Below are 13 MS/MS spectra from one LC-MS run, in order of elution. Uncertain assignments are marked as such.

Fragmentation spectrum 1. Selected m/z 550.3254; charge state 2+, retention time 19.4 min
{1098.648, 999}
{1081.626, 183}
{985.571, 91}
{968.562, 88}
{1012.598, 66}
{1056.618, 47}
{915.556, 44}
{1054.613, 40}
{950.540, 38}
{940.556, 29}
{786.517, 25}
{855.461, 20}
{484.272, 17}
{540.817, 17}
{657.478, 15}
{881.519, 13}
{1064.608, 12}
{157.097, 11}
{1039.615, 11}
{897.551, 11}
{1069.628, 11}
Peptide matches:
#1 SPEEKRKII	0.99
Backbone bonds with an ion: 6 of 8
Precursor neutral mass: 1098.636 Da
Identified fragments: 657.478 (y5); 786.517 (y6); 915.556 (y7); 1012.598 (y8); 855.461 (b7); 968.562 (b8); 897.551 (y7-H2O); 950.540 (b8-H2O); 157.097 (a2); 940.556 (a8)

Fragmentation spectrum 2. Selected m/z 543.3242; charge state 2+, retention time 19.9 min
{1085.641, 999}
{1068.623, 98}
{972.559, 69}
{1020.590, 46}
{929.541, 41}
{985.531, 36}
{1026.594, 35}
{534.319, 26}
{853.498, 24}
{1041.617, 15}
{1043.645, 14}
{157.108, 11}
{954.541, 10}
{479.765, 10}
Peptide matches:
#1 RPKTVRDTL	0.90
Backbone bonds with an ion: 3 of 8
Precursor neutral mass: 1084.634 Da
Identified fragments: 929.541 (y8); 853.498 (b7); 954.541 (b8); 534.319 (p-H2O^2); 1085.641 (p)

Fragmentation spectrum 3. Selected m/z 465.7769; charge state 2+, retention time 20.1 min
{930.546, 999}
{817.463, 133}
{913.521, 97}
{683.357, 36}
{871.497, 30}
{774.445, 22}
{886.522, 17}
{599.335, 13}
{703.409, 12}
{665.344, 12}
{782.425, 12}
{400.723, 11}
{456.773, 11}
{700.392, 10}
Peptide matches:
#1 RASAGRTVL	0.90
Backbone bonds with an ion: 4 of 8
Precursor neutral mass: 929.539 Da
Identified fragments: 703.409 (y7); 774.445 (y8); 599.335 (b6); 700.392 (b7); 683.357 (b7-NH3); 782.425 (b8-NH3); 456.773 (p-H2O^2); 930.546 (p)

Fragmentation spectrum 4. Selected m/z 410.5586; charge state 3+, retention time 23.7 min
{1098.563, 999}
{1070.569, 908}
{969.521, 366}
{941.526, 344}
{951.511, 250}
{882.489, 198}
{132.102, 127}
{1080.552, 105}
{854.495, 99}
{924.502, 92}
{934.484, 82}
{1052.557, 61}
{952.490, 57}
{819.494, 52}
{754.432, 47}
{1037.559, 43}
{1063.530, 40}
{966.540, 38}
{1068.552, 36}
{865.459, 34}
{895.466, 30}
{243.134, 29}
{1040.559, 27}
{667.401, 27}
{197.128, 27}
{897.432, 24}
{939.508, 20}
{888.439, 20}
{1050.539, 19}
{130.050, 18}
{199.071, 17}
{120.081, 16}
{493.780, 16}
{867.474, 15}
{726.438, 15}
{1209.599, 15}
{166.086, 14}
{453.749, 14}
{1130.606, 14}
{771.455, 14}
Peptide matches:
#1 GPRISRSQSEL	0.99
Backbone bonds with an ion: 5 of 10
Precursor neutral mass: 1228.654 Da
Identified fragments: 132.102 (y1); 667.401 (b6); 754.432 (b7); 882.489 (b8); 969.521 (b9); 1098.563 (b10); 243.134 (y2-H2O); 865.459 (b8-NH3); 951.511 (b9-H2O); 952.490 (b9-NH3); 1080.552 (b10-H2O); 726.438 (a7); 854.495 (a8); 941.526 (a9); 1070.569 (a10)

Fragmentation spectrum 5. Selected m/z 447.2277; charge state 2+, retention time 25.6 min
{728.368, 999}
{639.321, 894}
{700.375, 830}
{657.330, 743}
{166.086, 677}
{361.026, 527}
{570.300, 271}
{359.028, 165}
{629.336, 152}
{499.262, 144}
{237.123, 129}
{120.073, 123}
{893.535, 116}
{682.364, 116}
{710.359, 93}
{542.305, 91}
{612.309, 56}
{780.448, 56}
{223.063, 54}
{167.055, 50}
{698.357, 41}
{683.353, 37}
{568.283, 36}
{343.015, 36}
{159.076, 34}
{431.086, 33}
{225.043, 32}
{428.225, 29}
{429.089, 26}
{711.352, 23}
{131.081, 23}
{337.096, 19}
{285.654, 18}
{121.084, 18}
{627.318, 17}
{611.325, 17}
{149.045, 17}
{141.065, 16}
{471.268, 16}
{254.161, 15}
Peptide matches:
#1 RPSSAASAF	0.99
Backbone bonds with an ion: 6 of 8
Precursor neutral mass: 892.441 Da
Identified fragments: 166.086 (y1); 237.123 (y2); 254.161 (b2); 428.225 (b4); 499.262 (b5); 570.300 (b6); 285.654 (b6^2); 657.330 (b7); 728.368 (b8); 639.321 (b7-H2O); 710.359 (b8-H2O); 471.268 (a5); 542.305 (a6); 629.336 (a7); 700.375 (a8); 131.081 (int SA-CO); 141.065 (int SA-H2O); 159.076 (int SA)

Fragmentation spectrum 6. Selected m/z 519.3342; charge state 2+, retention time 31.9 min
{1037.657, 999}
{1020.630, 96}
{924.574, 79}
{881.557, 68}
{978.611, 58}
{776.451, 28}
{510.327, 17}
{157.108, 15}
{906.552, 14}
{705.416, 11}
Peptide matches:
#1 RPAALRGALL	0.60
Precursor neutral mass: 1036.654 Da
Identified fragments: 881.557 (y9); 906.552 (b9); 705.416 (b7-NH3); 776.451 (b8-NH3); 510.327 (p-H2O^2); 1037.657 (p)

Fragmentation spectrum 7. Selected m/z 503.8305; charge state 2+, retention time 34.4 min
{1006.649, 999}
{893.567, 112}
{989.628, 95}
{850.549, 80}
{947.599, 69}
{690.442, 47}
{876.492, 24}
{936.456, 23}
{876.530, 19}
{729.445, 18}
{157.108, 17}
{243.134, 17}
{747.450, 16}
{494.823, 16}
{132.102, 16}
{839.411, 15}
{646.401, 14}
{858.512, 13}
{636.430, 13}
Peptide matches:
#1 RPLLRAPAL	0.90
Backbone bonds with an ion: 3 of 8
Precursor neutral mass: 1005.646 Da
Identified fragments: 132.102 (y1); 850.549 (y8); 636.430 (b5); 690.442 (b6-NH3); 494.823 (p-H2O^2); 1006.649 (p)

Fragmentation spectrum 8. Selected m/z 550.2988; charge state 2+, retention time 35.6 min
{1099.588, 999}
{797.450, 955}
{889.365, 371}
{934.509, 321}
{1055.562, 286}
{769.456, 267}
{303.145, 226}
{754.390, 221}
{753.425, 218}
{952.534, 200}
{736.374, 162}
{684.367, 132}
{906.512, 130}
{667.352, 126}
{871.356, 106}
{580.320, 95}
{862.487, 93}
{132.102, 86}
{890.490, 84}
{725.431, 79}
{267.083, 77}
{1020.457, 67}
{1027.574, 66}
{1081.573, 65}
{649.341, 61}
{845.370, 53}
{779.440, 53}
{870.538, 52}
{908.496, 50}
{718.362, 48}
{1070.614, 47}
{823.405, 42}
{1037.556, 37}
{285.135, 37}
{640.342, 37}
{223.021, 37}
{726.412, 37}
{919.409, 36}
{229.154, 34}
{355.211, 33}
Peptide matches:
#1 TPREVTLHF	0.98
Backbone bonds with an ion: 4 of 8
Precursor neutral mass: 1098.583 Da
Identified fragments: 303.145 (y2); 355.211 (b3); 684.367 (b6); 797.450 (b7); 934.509 (b8); 285.135 (y2-H2O); 779.440 (b7-H2O); 769.456 (a7); 906.512 (a8); 1099.588 (p)

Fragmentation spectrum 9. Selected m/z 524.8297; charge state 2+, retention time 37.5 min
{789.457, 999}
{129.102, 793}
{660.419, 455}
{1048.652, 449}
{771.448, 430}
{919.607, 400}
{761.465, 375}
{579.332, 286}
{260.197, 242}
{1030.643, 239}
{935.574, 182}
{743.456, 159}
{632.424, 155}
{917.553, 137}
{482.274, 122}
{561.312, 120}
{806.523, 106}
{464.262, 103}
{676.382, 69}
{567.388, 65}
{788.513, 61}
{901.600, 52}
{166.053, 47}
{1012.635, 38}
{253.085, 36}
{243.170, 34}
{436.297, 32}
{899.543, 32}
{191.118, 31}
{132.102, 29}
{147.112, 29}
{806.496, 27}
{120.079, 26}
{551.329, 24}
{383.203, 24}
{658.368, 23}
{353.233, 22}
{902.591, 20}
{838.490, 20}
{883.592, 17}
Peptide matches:
#1 EPRVPPLKI	0.99
Backbone bonds with an ion: 7 of 8
Precursor neutral mass: 1047.645 Da
Identified fragments: 132.102 (y1); 260.197 (y2); 567.388 (y5); 919.607 (y8); 383.203 (b3); 482.274 (b4); 579.332 (b5); 676.382 (b6); 789.457 (b7); 917.553 (b8); 243.170 (y2-NH3); 902.591 (y8-NH3); 464.262 (b4-H2O); 561.312 (b5-H2O); 658.368 (b6-H2O); 771.448 (b7-H2O); 899.543 (b8-H2O); 551.329 (a5); 761.465 (a7); 1048.652 (p); 353.233 (int PRV); 660.419 (int PRVPPL)

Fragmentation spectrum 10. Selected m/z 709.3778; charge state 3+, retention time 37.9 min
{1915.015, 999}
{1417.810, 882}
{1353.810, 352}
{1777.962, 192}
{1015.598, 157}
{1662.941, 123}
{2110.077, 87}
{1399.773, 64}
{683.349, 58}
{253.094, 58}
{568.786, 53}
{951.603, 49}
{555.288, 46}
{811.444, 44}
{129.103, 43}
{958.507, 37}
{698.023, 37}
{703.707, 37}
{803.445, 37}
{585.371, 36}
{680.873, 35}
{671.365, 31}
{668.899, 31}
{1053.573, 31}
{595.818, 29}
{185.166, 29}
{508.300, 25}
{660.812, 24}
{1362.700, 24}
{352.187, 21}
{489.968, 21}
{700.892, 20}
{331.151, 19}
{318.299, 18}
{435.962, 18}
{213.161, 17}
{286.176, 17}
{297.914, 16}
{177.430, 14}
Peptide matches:
#1 NPHDIVIFHELKQPRAPD	0.90
Backbone bonds with an ion: 9 of 17
Precursor neutral mass: 2125.112 Da
Identified fragments: 555.288 (y5); 683.349 (y6); 811.444 (y7); 1053.573 (y9); 595.818 (y10^2); 1662.941 (y14); 1777.962 (y15); 1915.015 (y16); 671.365 (y17^3); 331.151 (b3-H2O); 703.707 (p-NH3^3); 185.166 (int IV-CO); 213.161 (int IV); 253.094 (int HD)

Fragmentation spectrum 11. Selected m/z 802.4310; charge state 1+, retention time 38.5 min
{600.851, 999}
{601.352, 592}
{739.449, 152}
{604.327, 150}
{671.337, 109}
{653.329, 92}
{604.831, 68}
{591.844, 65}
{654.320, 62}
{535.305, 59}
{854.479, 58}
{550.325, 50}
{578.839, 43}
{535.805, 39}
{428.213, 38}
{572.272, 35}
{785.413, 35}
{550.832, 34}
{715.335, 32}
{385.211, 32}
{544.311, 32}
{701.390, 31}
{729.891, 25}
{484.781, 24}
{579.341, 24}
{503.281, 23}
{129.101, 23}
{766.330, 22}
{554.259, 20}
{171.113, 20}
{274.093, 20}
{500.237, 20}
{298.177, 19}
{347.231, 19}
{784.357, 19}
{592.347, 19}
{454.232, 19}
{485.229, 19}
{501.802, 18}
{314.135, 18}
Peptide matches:
#1 TPTQGSVL	0.99
Backbone bonds with an ion: 7 of 7
Precursor neutral mass: 801.424 Da
Identified fragments: 503.281 (y5); 604.327 (y6); 701.390 (y7); 428.213 (b4); 485.229 (b5); 572.272 (b6); 671.337 (b7); 554.259 (b6-H2O); 653.329 (b7-H2O); 654.320 (b7-NH3); 171.113 (a2); 785.413 (p-NH3)

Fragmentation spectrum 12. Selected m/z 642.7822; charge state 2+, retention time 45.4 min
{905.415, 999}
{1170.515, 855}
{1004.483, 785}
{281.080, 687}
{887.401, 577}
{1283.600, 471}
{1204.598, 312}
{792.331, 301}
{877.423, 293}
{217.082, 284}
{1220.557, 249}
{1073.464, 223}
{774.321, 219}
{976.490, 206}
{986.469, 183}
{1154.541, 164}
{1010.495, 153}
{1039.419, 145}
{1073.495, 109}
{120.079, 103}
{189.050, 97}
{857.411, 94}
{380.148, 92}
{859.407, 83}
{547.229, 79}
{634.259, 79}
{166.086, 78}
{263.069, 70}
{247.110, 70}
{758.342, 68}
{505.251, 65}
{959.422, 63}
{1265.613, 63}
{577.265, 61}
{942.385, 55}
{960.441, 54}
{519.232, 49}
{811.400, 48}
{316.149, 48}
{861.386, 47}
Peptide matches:
#1 FFDHSGTLVM[Oxidation]D	0.99
Backbone bonds with an ion: 5 of 10
Precursor neutral mass: 1283.550 Da
Identified fragments: 281.080 (y2); 380.148 (y3); 547.229 (b4); 634.259 (b5); 792.331 (b7); 905.415 (b8); 1004.483 (b9); 217.082 (y2-CH4SO); 263.069 (y2-H2O); 316.149 (y3-CH4SO); 1073.495 (y10-CH4SO); 774.321 (b7-H2O); 887.401 (b8-H2O); 986.469 (b9-H2O); 519.232 (a4); 877.423 (a8); 976.490 (a9); 247.110 (int VM[Oxidation]); 120.079 (imm(F))

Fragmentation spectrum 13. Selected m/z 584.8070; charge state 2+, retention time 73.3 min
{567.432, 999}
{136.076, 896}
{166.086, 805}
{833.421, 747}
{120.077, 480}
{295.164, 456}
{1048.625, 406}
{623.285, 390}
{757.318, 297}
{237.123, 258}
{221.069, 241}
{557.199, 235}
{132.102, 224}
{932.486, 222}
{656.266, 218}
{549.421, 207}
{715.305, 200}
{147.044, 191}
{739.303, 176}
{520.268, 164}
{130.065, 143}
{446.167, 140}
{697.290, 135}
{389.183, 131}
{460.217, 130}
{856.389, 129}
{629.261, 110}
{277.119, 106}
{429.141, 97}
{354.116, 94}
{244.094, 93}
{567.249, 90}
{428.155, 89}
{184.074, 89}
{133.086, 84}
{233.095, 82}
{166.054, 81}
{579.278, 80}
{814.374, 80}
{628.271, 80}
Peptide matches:
#1 YPYQAPLVAF	0.90
Backbone bonds with an ion: 4 of 9
Precursor neutral mass: 1167.599 Da
Identified fragments: 166.086 (y1); 237.123 (y2); 623.285 (b5); 833.421 (b7); 932.486 (b8); 389.183 (int PYQ); 460.217 (int PYQA); 136.076 (imm(Y))

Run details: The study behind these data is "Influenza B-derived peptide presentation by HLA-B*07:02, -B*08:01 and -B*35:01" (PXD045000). In terms of species, the sample is from Homo sapiens. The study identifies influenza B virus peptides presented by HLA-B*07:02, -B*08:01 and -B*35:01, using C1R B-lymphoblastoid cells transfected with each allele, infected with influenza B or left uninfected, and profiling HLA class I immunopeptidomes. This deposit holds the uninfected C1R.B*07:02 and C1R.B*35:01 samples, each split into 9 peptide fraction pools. Experimental condition: strain: C1R.B*07:02; material: B-lymphoblastoid cells; genotype: transfected with HLA-B*07:02; treatment: uninfected; extract: HLA class I peptides immunopurified with W6/32 antibody; fraction: pool 9. Was there a digestion step? No, the peptides were measured without protease treatment. The mass spectrometer was Q Exactive.